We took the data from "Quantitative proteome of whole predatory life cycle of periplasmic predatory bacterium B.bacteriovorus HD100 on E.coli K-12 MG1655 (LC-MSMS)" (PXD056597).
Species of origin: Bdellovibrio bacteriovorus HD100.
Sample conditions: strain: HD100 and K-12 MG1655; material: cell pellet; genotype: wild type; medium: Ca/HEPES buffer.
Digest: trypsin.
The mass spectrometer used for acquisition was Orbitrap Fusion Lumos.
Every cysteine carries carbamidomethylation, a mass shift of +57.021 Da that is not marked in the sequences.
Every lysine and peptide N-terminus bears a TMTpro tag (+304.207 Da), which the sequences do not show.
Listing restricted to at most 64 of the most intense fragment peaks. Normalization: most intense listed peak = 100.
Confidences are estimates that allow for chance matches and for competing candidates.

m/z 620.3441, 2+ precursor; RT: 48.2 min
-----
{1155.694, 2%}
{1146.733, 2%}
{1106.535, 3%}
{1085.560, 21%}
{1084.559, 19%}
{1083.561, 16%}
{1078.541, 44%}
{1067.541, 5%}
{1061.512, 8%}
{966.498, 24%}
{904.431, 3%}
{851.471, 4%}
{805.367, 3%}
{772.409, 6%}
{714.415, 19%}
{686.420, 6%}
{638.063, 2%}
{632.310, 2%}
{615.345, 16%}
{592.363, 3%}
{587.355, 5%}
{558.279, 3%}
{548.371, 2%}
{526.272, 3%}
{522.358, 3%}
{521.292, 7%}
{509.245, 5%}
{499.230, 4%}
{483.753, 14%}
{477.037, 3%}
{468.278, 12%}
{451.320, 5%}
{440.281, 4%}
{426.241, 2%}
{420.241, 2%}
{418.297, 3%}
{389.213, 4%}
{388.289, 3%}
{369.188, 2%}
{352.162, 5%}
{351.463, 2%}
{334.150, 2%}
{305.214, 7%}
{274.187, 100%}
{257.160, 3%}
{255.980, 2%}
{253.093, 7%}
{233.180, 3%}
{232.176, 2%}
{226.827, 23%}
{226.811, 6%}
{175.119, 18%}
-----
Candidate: YFVHDVR
Certainty: 99%
Modifications: only the fixed ones
Cleavages seen: 6 of 6
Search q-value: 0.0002
Source protein: Fumarate hydratase class I (fumB, Q6ML67)
Labelled peaks: {"y(1)": 175.12, "y(2)": 274.19, "y(3)": 389.21, "y(4)": 526.27, "y(6)": 772.41, "b(1)": 468.28, "b(2)": 615.35, "b(3)": 714.42, "b(4)": 851.47, "b(4)++": 426.24, "b(5)": 966.50, "b(5)++": 483.75, "y(2)-NH3": 257.16, "y(4)-NH3": 509.25, "a(1)": 440.28, "a(2)": 587.36, "a(3)": 686.42, "int. HD": 253.09, "int. VHD": 352.16, "int. FVHD": 499.23, "intact tag": 305.21}